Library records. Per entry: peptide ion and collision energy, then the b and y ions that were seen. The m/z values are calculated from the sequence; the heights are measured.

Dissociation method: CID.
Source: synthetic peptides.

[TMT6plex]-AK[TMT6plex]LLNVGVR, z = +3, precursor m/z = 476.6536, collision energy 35
175.119	19	y(1)
215.642	2	y(4)^2
274.187	1	y(2)
301.207	4	b(1)
329.206	1	y(6)^2
329.736	12	b(2)^2
331.209	3	y(3)
385.748	3	y(7)^2
386.278	15	b(3)^2
430.277	5	y(4)
442.820	17	b(4)^2
499.842	45	b(5)^2
544.320	10	y(5)
549.376	20	b(6)^2
564.377	11	y(8)^2
577.887	100	b(7)^2
627.421	47	b(8)^2
657.404	7	y(6)
658.465	2	b(2)
770.488	6	y(7)
771.549	3	b(3)
1097.745	1	b(6)
1154.766	1	b(7)

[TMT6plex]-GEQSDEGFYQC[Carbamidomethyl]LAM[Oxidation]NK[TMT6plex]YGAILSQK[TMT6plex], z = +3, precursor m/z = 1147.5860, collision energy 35
591.366	40	y(3)
704.450	40	y(4)
746.352	100	b(5)
817.534	40	y(5)
875.394	40	b(6)
945.593	40	y(7)
1079.484	40	b(8)
1100.105	40	y(15)^2
1108.656	40	y(8)
1167.051	20	b(16)^2
1242.548	20	b(9)
1248.582	20	b(17)^2
1283.682	40	y(18)^2
1312.612	40	b(19)^2
1348.203	80	y(19)^2
1370.606	20	b(10)
1425.696	20	b(21)^2
1643.721	80	b(12)

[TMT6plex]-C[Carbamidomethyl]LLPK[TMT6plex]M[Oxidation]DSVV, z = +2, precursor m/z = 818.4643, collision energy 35
390.201	18	b(1)
503.285	26	b(2)
535.843	9	b(5)^2
609.361	5	b(6)^2
616.369	68	b(3)
666.875	100	b(7)^2
710.391	27	b(8)^2
713.422	3	b(4)
759.925	49	b(9)^2
923.507	1	y(6)
1020.560	56	y(7)
1070.680	5	b(5)
1133.644	12	y(8)
1246.728	5	y(9)

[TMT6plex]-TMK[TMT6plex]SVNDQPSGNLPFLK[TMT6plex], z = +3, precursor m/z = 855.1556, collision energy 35
376.276	15	y(1)
489.360	9	y(2)
560.333	6	b(6)^2
601.361	6	y(9)^2
617.847	100	b(7)^2
636.428	6	y(3)
681.876	41	b(8)^2
730.403	3	b(9)^2
733.481	65	y(4)
773.919	82	b(10)^2
802.429	6	b(11)^2
819.516	6	b(3)
829.459	3	y(13)^2
846.565	15	y(5)
859.451	18	b(12)^2
906.548	3	b(4)
915.993	53	b(13)^2
960.608	3	y(6)
1005.617	6	b(5)
1017.629	6	y(7)
1094.595	3	b(16)^2
1104.661	3	y(8)
1201.714	15	y(9)
1234.687	9	b(7)
1329.773	6	y(10)
1362.745	9	b(8)

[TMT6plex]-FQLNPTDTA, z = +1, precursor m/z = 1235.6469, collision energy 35
377.239	5	b(1)
504.230	2	y(5)
505.297	16	b(2)
618.273	20	y(6)
731.357	1	y(7)
732.424	60	b(4)
829.477	4	b(5)
859.416	1	y(8)
930.525	7	b(6)
1045.552	100	b(7)
1146.599	25	b(8)

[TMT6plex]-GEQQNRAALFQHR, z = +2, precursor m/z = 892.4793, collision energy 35
287.192	2	b(1)
312.178	6	y(2)
416.234	18	b(2)
421.735	3	y(7)^2
440.236	6	y(3)
471.751	1	b(6)^2
542.788	2	b(8)^2
544.293	13	b(3)
556.807	2	y(9)^2
587.305	12	y(4)
599.331	9	b(9)^2
620.837	4	y(10)^2
672.351	22	b(4)
684.866	100	y(11)^2
700.389	10	y(5)
736.894	61	b(11)^2
749.387	5	y(12)^2
771.426	17	y(6)
786.394	16	b(5)
805.423	76	b(12)^2
842.463	44	y(7)
942.495	17	b(6)
998.564	4	y(8)
1013.533	8	b(7)
1084.570	11	b(8)
1112.607	3	y(9)
1197.654	16	b(9)
1240.666	1	y(10)
1344.722	18	b(10)
1368.724	4	y(11)
1472.781	32	b(11)
1609.840	94	b(12)

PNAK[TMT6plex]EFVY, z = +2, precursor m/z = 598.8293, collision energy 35
182.081	1	y(1)
212.103	11	b(2)
281.150	6	y(2)
283.140	8	b(3)
320.703	57	b(4)^2
385.224	64	b(5)^2
428.218	5	y(3)
458.758	61	b(6)^2
493.281	1	y(6)^2
508.292	100	b(7)^2
550.303	2	y(7)^2
557.261	2	y(4)
640.398	31	b(4)
769.441	20	b(5)
914.518	5	y(5)
916.509	12	b(6)
985.556	10	y(6)
1015.577	1	b(7)
1099.599	1	y(7)

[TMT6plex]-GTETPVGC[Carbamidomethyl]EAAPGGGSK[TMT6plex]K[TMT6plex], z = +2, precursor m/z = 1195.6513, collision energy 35
517.282	8	b(3)
618.330	14	b(4)
733.534	4	y(2)
788.930	2	y(12)^2
814.451	8	b(6)
820.566	4	y(3)
871.472	6	b(7)
877.587	4	y(4)
886.990	9	y(14)^2
934.609	5	y(5)
937.514	3	y(15)^2
991.630	4	y(6)
1002.035	2	y(16)^2
1008.017	4	b(17)^2
1031.503	6	b(8)
1052.559	3	y(17)^2
1088.683	100	y(7)
1159.720	20	y(8)
1160.546	20	b(9)
1230.757	15	y(9)
1231.583	21	b(10)
1302.620	56	b(11)
1359.800	4	y(10)
1456.694	2	b(13)
1513.715	2	b(14)
1519.830	5	y(11)
1570.737	2	b(15)
1576.852	18	y(12)
1657.769	2	b(16)
1675.920	1	y(13)
1772.973	23	y(14)
1874.021	7	y(15)

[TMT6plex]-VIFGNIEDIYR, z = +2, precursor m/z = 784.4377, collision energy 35
329.239	41	b(1)
338.182	4	y(2)
442.323	37	b(2)
451.266	80	y(3)
461.735	1	y(7)^2
566.293	32	y(4)
589.391	28	b(3)
646.413	8	b(4)
695.336	6	y(5)
760.456	22	b(5)
808.420	6	y(6)
873.540	14	b(6)
922.463	6	y(7)
979.484	33	y(8)
1002.582	26	b(7)
1117.609	100	b(8)
1126.553	56	y(9)
1230.693	16	b(9)
1239.637	72	y(10)
1393.756	12	b(10)

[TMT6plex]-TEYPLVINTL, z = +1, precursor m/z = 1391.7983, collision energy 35
460.277	14	y(4)
623.324	39	b(3)
720.377	8	b(4)
769.482	8	y(7)
833.461	42	b(5)
932.529	100	b(6)
1045.613	72	b(7)
1159.656	36	b(8)
1260.704	26	b(9)